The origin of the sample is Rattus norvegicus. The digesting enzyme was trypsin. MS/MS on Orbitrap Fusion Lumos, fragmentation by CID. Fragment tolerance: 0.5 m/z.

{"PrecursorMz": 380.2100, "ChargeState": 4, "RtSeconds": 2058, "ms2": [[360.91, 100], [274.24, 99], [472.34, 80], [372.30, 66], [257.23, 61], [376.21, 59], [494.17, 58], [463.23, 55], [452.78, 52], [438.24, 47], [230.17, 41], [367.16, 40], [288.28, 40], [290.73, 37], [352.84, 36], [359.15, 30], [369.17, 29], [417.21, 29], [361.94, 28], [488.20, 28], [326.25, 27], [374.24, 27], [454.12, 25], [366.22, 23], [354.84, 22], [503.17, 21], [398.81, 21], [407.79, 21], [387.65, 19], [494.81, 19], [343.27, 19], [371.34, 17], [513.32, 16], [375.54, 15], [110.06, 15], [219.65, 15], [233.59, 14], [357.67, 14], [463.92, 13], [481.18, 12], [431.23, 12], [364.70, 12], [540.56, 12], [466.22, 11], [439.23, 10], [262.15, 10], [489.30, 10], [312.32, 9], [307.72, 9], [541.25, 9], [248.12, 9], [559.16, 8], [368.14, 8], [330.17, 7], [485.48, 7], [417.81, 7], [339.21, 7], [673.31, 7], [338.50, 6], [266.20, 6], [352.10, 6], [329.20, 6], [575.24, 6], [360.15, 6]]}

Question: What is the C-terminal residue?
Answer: K, lysine.

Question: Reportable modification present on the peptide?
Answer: Yes, a TMT 6/10/11-plex tag on the N-terminus and a TMT 6/10/11-plex tag on K9.

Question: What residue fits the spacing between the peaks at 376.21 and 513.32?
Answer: The residue mass of histidine (H) is 137.06, which matches the gap of 137.11.

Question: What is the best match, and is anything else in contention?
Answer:
1) [TMT6plex]-HAHEEATHK[TMT6plex] | secure, 99%

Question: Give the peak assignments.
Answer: 110.06 is imm H; 219.65 is b2^2; 257.23 is y2^2; 288.28 is b3^2; 339.21 is a1; 343.27 is y4^2; 352.84 is b4^2; 360.91 is y7^3; 367.16 is b1; 368.14 is b1 13C; 376.21 is y1; 407.79 is y5^2; 417.21 is b5^2; 438.24 is b2; 439.23 is b2 13C; 452.78 is b6^2; 472.34 is y6^2; 503.17 is b7^2; 513.32 is y2; 575.24 is b3

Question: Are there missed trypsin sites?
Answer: Missed cleavages: none.